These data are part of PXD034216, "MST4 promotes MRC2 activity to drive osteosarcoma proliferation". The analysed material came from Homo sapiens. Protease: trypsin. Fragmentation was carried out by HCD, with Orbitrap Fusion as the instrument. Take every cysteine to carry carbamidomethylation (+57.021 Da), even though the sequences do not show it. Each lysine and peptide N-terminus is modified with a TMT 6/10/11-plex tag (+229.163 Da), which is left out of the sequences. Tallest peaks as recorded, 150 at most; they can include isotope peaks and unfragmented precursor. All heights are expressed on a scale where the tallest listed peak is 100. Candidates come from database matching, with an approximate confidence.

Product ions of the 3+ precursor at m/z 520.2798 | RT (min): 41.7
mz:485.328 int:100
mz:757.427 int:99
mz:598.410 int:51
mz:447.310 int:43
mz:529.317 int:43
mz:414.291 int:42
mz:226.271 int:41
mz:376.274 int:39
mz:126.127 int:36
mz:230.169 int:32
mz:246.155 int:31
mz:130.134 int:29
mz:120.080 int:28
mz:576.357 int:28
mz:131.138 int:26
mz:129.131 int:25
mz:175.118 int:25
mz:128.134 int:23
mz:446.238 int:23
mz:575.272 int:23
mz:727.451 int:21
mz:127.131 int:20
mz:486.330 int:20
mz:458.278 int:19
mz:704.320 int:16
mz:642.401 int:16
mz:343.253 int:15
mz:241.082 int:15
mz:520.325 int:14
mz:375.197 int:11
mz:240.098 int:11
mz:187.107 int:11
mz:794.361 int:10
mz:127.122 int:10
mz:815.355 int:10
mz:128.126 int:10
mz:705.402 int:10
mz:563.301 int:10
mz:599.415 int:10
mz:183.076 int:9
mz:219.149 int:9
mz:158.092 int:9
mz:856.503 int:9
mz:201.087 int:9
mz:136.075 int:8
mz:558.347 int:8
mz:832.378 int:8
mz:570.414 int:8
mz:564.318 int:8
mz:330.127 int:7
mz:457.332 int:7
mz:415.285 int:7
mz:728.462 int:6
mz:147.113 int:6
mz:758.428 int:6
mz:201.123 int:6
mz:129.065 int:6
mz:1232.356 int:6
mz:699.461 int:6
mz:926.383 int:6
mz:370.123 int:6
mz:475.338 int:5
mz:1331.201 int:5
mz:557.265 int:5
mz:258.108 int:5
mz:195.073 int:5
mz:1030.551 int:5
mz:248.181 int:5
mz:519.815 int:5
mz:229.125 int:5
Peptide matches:
1) LAALEQEEAEAR, probability 0.99
PTMs: only the fixed ones
Theoretical neutral mass: 1557.8201 Da
Precursor error: -1.6 ppm
Share of listed intensity explained: 56%
Ion assignments:
126.13  reporter
127.12  reporter
127.13  reporter
128.13  reporter
128.13  reporter
129.13  reporter
130.13  reporter
131.14  reporter
158.09  y(1)-NH3
175.12  y(1)
183.08  int(EA-H2O)
201.09  int(EA)
229.13  y(2)-NH3
230.17  tag ion
240.10  int(EQ-H2O)
246.16  y(2)
258.11  int(EQ)
330.13  int(EEA)
343.25  b(1)
375.20  y(3)
414.29  b(2)
446.24  y(4)
457.33  a(3)
485.33  b(3)
486.33  b(3)+i
557.27  y(5)-H2O
570.41  a(4)
575.27  y(5)
598.41  b(4)
599.42  b(4)+i
699.46  a(5)
704.32  y(6)
727.45  b(5)
815.36  y(7)-NH3
832.38  y(7)